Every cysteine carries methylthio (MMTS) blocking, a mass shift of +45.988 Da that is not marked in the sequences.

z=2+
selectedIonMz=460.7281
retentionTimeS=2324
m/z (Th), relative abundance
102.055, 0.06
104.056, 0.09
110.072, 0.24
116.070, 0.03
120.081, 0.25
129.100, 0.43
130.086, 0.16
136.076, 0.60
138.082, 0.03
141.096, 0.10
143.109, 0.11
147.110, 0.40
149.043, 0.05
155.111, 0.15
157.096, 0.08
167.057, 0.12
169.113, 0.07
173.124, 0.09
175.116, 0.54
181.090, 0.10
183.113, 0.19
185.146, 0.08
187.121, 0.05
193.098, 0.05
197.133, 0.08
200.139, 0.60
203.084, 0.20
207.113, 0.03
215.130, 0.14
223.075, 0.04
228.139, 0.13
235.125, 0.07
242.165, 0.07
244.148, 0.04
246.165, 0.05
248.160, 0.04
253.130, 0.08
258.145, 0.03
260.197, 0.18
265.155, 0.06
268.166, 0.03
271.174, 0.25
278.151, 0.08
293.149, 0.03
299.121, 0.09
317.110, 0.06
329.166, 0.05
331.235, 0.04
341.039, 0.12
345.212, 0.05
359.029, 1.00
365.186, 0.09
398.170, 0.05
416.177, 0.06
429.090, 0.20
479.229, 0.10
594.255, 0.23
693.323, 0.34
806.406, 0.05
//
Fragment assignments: 130.086 (y1-NH3), 147.110 (y1), 200.139 (a2), 278.151 (y2), 317.110 (internal-DNS), 365.186 (y3), 416.177 (internal-VDNS), 479.229 (y4), 594.255 (y5), 693.323 (y6), 806.406 (y7)
Match: NLVDNSMK, very strong
Chemical formula: C37H65N11O14S; Theoretical neutral mass: 919.4433 Da; Error: -1.8 ppm; Intensity explained: 24%; Backbone bonds with an ion: 7 of 7; Stretches of unproven order: none

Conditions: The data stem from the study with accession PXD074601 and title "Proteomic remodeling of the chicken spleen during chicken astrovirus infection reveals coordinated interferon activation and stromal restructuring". The specimen is from Gallus gallus. The study asks how chicken astrovirus infection, linked to white chick syndrome, changes the spleen proteome. Twenty-one-day-old specific-pathogen-free White Leghorn chickens were orally infected with the virus or given PBS, and spleens taken 4 days later were compared by label-free quantitative proteomics and integrated with earlier RNA-seq data. The sample: strain: specific-pathogen-free White Leghorn; material: spleen; time: 4 days post-infection. Protease used: trypsin. Acquired on Q Exactive.